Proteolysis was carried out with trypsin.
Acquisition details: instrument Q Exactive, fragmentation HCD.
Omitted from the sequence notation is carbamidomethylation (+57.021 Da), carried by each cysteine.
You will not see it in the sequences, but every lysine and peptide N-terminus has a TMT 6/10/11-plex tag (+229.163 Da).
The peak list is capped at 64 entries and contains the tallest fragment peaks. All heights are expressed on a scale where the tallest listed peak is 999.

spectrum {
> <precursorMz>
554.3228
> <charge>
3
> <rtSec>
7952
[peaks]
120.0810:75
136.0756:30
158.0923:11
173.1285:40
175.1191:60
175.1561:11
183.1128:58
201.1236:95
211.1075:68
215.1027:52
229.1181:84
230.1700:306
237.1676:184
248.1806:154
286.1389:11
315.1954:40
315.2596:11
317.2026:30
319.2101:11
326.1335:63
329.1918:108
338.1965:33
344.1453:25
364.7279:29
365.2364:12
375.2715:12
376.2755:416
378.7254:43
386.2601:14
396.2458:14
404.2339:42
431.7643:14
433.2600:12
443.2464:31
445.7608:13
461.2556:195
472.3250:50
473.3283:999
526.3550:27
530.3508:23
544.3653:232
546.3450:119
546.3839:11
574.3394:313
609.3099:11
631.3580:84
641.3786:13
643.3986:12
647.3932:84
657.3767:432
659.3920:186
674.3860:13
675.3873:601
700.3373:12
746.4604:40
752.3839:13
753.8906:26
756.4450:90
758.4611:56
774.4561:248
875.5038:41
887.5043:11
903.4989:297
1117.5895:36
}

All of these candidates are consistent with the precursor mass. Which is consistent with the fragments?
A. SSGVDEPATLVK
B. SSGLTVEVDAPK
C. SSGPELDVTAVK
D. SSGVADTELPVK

Option B: SSGLTVEVDAPK.

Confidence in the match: 0.99
Annotation: 376.2755 (y1), 473.3283 (y2), 237.1676 (y2 2+), 544.3653 (y3), 659.3920 (y4), 758.4611 (y5), 887.5043 (y6), 317.2026 (b1), 404.2339 (b2), 461.2556 (b3), 574.3394 (b4), 675.3873 (b5), 774.4561 (b6), 903.4989 (b7), 1117.5895 (b9), 526.3550 (y3-H2O), 641.3786 (y4-H2O), 443.2464 (b3-H2O), 657.3767 (b5-H2O), 756.4450 (b6-H2O), 433.2600 (a3), 546.3450 (a4), 647.3932 (a5), 746.4604 (a6), 875.5038 (a7), 173.1285 (internal TV-CO), 183.1128 (internal TV-H2O), 201.1236 (internal TV), 211.1075 (internal VE-H2O), 215.1027 (internal VD), 229.1181 (internal VE), 286.1389 (internal VDA), 326.1335 (internal EVD-H2O), 344.1453 (internal EVD), 230.1700 (tag ion)